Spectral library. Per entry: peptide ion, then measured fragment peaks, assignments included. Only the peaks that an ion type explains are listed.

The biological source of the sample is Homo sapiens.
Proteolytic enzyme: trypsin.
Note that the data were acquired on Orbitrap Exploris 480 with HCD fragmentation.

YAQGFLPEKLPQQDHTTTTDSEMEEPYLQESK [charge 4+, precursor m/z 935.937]
	1439.161/6 = b25(2+)
	1374.636/8 = b24(2+)
	1253.562/10 = y10
	1244.589/37 = b22(2+)
	1180.062/9 = b21(2+)
	1171.056/9 = b21-H2O(2+)
	1147.617/9 = b10
	1136.550/14 = b20(2+)
	1128.043/6 = b20-NH3(2+)
	1122.536/20 = y9
	1104.516/7 = y9-H2O
	993.481/22 = y8
	975.483/10 = y8-H2O
	864.445/100 = y7
	847.418/6 = y7-NH3
	767.394/17 = y6
	680.340/10 = b6
	604.329/23 = y5
	567.258/8 = b5
	502.266/7 = int. PYLQ
	491.247/15 = y4
	474.217/10 = y4-NH3
	473.234/8 = y4-H2O
	468.281/6 = int. LPEK
	432.726/35 = y7(2+)
	363.186/12 = y3
	261.124/8 = int. PY
	261.090/15 = int. EM
	259.094/9 = int. EE
	235.107/7 = b2
	234.145/12 = y2
	233.129/11 = int. PY-CO
	207.113/10 = a2
	147.113/9 = y1
	136.076/27 = Y immonium
	129.102/10 = y1-H2O
Confidence in the match: 0.99

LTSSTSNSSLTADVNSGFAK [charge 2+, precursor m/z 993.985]
	1772.834/8 = y18
	1685.798/6 = y17
	1598.769/14 = y16
	1497.718/38 = y15
	1480.695/11 = y15-NH3
	1410.687/32 = y14
	1393.658/9 = y14-NH3
	1296.642/50 = y13
	1278.628/7 = y13-H2O
	1209.611/57 = y12
	1191.591/5 = y12-H2O
	1122.579/42 = y11
	1009.494/100 = y10
	908.446/58 = y9
	847.381/6 = b9-H2O
	837.410/45 = y8
	778.360/5 = b8
	722.383/42 = y7
	691.320/7 = b7
	623.314/48 = y6
	606.288/7 = y6-NH3
	559.273/6 = b6-H2O
	509.272/30 = y5
	472.239/9 = b5-H2O
	422.241/21 = y4
	389.204/5 = b4
	371.193/14 = b4-H2O
	365.219/9 = y3
	289.114/5 = int. SNS
	284.160/28 = b3-H2O
	218.150/18 = y2
	215.139/28 = b2
	202.082/8 = int. SN
	197.129/20 = b2-H2O
	189.087/10 = int. TS
	187.144/21 = a2
	171.077/12 = int. TS-H2O
	147.113/12 = y1
	130.086/5 = y1-NH3
	129.103/11 = y1-H2O
Confidence in the match: 0.99

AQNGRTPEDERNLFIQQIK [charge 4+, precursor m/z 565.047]
	815.430/19 = y13(2+)
	757.893/13 = y12-H2O(2+)
	729.386/17 = y18(3+)
	686.697/100 = y17(3+)
	648.682/22 = y16(3+)
	644.871/87 = y10(2+)
	629.405/14 = y5
	516.316/11 = y4
	499.291/13 = y4-NH3
	371.233/12 = y3-NH3
	315.204/13 = y5(2+)
	260.196/25 = y2
	200.103/56 = b2
	183.077/54 = b2-NH3
	147.113/69 = y1
	130.086/43 = y1-NH3
	129.102/96 = y1-H2O
	120.081/65 = F immonium
Confidence in the match: 0.99

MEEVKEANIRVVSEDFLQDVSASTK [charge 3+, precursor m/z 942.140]
	1426.675/12 = y13
	1347.191/8 = y24(2+)
	1282.660/29 = y23(2+)
	1218.144/32 = y22(2+)
	1210.603/12 = y11
	1168.609/80 = y21(2+)
	1160.103/10 = y21-NH3(2+)
	1117.045/31 = b19(2+)
	1104.569/72 = y20(2+)
	1096.054/11 = y20-NH3(2+)
	1095.568/27 = y10
	1059.538/8 = b18(2+)
	1040.045/35 = y19(2+)
	1004.521/12 = y18(2+)
	995.499/20 = b17(2+)
	948.499/14 = y9
	938.959/24 = b16(2+)
	936.467/26 = parent-NH3(3+)
	936.129/9 = parent-H2O(3+)
	898.453/11 = y24(3+)
	890.954/7 = y16(2+)
	865.430/29 = b15(2+)
	855.447/13 = y23(3+)
	835.415/21 = y8
	746.341/11 = b6
	707.356/19 = y7
	699.878/8 = b12(2+)
	600.804/8 = b10(2+)
	592.329/31 = y6
	493.262/34 = y5
	489.202/24 = b4
	461.205/14 = a4
	406.230/17 = y4
	390.133/100 = b3
	335.193/29 = y3
	261.090/66 = b2
	259.091/10 = int. EE
	248.161/21 = y2
	233.095/36 = a2
	228.171/9 = int. VK
	147.113/20 = y1
	130.087/8 = y1-NH3
	129.102/55 = y1-H2O
	120.081/14 = F immonium
Confidence in the match: 0.99